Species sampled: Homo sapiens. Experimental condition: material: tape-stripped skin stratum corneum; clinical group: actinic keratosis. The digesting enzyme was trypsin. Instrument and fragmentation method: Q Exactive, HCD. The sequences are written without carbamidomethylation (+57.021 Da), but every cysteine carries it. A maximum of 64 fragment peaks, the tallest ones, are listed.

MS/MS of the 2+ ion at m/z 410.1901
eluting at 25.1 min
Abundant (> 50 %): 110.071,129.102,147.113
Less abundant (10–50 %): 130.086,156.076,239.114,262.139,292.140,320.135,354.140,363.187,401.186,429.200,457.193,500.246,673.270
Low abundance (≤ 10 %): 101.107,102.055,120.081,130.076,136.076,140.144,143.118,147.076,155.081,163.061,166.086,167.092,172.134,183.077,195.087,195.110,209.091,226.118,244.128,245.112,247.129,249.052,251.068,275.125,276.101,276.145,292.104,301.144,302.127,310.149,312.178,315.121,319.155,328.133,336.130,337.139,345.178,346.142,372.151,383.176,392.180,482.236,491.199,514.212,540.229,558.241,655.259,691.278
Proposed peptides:
1. (-17.03)-QAHHTDK, probability 99%
Modified residues: cyclisation to pyroglutamate on the N-terminus
Share of listed intensity explained: 86%
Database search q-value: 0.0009
Source protein: Protein-glutamine gamma-glutamyltransferase E (TGM3, Q08188)
Taxon: Homo sapiens
Neutral mass: 818.366 Da
Stretches of unproven order: Q1-A2
Annotated peaks: 147.113: y1; 262.139: y2; 363.187: y3; 500.246: y4; 319.155: y5++; 183.077: b2; 320.135: b3; 457.193: b4; 558.241: b5; 673.270: b6; 337.139: b6++; 129.102: y1-H2O; 130.086: y1-NH3; 244.128: y2-H2O; 245.112: y2-NH3; 345.178: y3-H2O; 482.236: y4-H2O; 310.149: y5-H2O++; 302.127: b3-H2O; 540.229: b5-H2O; 655.259: b6-H2O; 328.133: b6-H2O++; 155.081: a2; 292.140: a3; 429.200: a4; 401.186: prec-H2O++; 239.114: internal-HT; 247.129: internal-HH-CO; 275.125: internal-HH; 336.130: internal-HTD-H2O; 354.140: internal-HTD; 491.199: internal-HHTD; 101.107: immonium K; 110.071: immonium H